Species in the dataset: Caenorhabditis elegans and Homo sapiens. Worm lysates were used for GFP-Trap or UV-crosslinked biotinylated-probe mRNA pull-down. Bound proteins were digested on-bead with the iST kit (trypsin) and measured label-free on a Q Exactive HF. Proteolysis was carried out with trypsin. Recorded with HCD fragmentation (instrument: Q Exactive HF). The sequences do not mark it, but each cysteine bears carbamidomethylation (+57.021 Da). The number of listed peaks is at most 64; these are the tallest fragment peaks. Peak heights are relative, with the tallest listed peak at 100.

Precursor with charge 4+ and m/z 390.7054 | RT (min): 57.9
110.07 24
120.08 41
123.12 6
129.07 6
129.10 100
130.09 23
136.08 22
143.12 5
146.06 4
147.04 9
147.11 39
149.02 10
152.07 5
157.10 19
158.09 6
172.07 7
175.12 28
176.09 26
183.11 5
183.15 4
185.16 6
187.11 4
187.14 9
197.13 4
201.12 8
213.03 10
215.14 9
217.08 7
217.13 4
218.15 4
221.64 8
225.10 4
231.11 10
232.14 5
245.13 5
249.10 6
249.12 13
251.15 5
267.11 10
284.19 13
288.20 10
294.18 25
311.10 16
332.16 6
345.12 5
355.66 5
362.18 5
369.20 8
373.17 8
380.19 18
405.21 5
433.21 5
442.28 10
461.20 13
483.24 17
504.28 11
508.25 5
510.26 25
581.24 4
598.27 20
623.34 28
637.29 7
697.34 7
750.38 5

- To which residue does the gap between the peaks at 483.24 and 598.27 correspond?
  A gap of 115.03 fits aspartate (D), residue mass 115.03.

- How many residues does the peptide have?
  13 residues long.

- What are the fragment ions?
  175.12 [y1 +R] | 369.20 [y3 +GH] | 483.24 [y4 +N] | 598.27 [y5 +D] | 697.34 [y6 +V] | 380.19 [b3 +LEH] | 750.38 [b6 +IQE] | 158.09 [y1-NH3] | 581.24 [y5-NH3] | 362.18 [b3-H2O] | 215.14 [a2] | 110.07 [immonium H]

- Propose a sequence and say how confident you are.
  {"LEHIQELVDNGHR": "very high, 99%"}